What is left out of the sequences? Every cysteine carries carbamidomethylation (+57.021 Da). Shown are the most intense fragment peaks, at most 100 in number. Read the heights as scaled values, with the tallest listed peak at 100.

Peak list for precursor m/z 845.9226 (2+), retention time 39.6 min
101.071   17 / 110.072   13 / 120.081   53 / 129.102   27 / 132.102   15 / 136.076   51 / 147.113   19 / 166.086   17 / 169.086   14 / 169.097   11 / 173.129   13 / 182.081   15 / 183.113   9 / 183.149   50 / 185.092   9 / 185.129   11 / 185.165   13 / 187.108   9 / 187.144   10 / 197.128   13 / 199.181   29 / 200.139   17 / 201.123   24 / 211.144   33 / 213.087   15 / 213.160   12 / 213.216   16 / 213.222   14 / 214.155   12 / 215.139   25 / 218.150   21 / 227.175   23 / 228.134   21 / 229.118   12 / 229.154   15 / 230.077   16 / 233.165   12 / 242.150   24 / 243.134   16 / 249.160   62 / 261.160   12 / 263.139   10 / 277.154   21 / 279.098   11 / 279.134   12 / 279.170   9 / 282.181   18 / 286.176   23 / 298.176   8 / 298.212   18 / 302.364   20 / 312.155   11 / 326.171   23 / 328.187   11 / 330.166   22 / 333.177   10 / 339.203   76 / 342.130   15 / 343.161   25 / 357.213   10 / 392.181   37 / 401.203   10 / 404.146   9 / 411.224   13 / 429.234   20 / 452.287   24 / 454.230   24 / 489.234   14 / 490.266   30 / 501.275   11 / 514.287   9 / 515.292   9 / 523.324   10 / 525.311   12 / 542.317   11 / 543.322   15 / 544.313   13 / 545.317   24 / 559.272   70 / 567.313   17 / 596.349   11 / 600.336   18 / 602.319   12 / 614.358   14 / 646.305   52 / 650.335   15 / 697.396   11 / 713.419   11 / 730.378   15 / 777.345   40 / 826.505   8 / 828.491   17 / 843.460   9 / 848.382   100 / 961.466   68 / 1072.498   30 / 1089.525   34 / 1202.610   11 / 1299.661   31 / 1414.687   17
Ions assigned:
y(1) +K: 147.11
y(2) +A: 218.15
y(3) +D: 333.18
y(5) +PE: 559.27
y(6) +S: 646.31
y(7) +M: 777.35
y(8) +A: 848.38
y(9) +I: 961.47
y(10) +Q: 1089.53
y(11) +I: 1202.61
y(12) +P: 1299.66
y(12)++: 650.34
y(13) +D: 1414.69
b(2) +IY: 277.15
b(3) +D: 392.18
b(4) +P: 489.23
b(5) +I: 602.32
b(6) +Q: 730.38
b(7) +I: 843.46
y(1)-H2O: 129.10
y(2)-H2O: 200.14
y(2)-NH3: 201.12
y(10)-NH3: 1072.50
a(2): 249.16
int. DPI: 326.17
int. PIQ: 339.20
int. PED: 342.13
int. PIQI: 452.29
int. DPIQ: 454.23
int. PIQIA: 523.32
imm. Q: 101.07
imm. Y: 136.08
Suggested sequence: IYDPIQIAMSPEDAK (confidence 99%)
Molecular formula: C75H119N17O25S
Monoisotopic mass: 1689.8284 Da
Precursor mass error: +1.3 ppm
Bonds covered: 12 of 14
Neutral mass: 1689.831 Da
Specificity: one end was not made by the enzyme
Residues whose order the peaks leave open: I1-Y2, P11-E12

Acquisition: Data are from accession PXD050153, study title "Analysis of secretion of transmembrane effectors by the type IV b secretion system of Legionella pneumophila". Organism of origin: Legionella pneumophila. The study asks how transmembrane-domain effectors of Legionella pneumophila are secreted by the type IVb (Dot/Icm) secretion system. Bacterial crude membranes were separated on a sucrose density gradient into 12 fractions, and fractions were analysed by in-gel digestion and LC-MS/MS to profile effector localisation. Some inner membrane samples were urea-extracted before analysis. Protease used: trypsin. How were the spectra acquired? On Q Exactive, using HCD.